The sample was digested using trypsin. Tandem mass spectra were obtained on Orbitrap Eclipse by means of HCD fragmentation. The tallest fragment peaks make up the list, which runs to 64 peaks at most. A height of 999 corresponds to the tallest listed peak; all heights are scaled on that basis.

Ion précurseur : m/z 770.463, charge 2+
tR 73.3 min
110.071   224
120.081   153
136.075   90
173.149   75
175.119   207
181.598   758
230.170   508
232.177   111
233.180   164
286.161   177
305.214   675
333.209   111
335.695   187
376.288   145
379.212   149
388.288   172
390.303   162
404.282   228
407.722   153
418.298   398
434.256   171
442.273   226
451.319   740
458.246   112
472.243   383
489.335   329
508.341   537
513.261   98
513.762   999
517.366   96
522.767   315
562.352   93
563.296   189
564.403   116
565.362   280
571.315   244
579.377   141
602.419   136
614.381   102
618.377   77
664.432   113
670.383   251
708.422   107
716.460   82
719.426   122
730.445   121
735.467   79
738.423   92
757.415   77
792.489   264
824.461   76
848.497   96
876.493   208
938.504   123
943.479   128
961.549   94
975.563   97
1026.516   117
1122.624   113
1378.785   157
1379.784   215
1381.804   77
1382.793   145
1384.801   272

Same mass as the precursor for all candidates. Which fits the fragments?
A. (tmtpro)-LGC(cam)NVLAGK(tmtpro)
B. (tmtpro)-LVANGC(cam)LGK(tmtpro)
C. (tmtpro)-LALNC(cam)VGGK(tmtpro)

Final answer: C, (tmtpro)-LALNC(cam)VGGK(tmtpro). Matched ions (b and y): 6 for A, 5 for B and 13 for C.

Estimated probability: 0.99
Peak labels: whole tag (305.214); a1 (390.303); b1 (418.298); y1 (451.319); b2 (489.335); y2 (508.341); y3 (565.362); b3 (602.419); y4 (664.432); b4 (716.460); y5 (824.461); a5 (848.497); b5 (876.493); y6 (938.504); b6 (975.563); y8 (1122.624)